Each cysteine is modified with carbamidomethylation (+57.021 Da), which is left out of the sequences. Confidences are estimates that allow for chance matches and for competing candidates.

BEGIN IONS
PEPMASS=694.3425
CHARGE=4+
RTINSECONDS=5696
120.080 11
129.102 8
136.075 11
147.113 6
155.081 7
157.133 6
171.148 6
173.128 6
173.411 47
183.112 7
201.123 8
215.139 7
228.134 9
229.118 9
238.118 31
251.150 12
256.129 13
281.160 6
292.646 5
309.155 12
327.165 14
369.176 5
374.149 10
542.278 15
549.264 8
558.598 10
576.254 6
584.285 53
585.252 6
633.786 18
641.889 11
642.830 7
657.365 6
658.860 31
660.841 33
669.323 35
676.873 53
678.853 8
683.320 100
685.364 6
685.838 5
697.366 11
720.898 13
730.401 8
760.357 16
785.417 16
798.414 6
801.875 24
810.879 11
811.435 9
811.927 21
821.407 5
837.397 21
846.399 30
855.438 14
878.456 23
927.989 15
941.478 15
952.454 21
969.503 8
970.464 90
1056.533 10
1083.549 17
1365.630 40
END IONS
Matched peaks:
y3 374.149
y5 584.285
y5^2+ 292.646
y6 697.366
y7 798.414
y8 855.438
y9 970.464
y10 1083.549
y10^2+ 542.278
b2 251.150
b11^2+ 633.786
b12 1365.630
b12^2+ 683.320
b14^2+ 760.357
b15^2+ 810.879
b16^2+ 846.399
y9-18 952.454
b10-18^2+ 576.254
b15-18^2+ 801.875
b16-18^2+ 837.397
GP internal 155.081
LS-28 internal 173.128
LS-18 internal 183.112
LS internal 201.123
TL internal 215.139
IN(+0.98) internal 229.118
PGT-18 internal 238.118
PGT internal 256.129
PGTA internal 327.165
Imm-Y 136.075
Peptide call: LHMSQHYQSGPVPGTAIN(+0.98)GTLPLSHM
ID confidence: firm, 99%
Close rivals: nothing close
Mods: deamidation on N18; Chemical formula: C121H188N34O37S2; Species: Homo sapiens; Measured neutral mass: 2773.341 Da; Stretches of unproven order: L1-H2, M3-P11, P13-G14, P22-L23, S24-M26

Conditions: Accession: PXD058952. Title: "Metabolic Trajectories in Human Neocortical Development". Source species: Homo sapiens. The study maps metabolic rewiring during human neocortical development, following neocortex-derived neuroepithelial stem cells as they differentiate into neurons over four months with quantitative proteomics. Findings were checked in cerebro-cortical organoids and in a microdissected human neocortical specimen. Digestion protease: trypsin. Spectra from Orbitrap Fusion, fragmentation method HCD.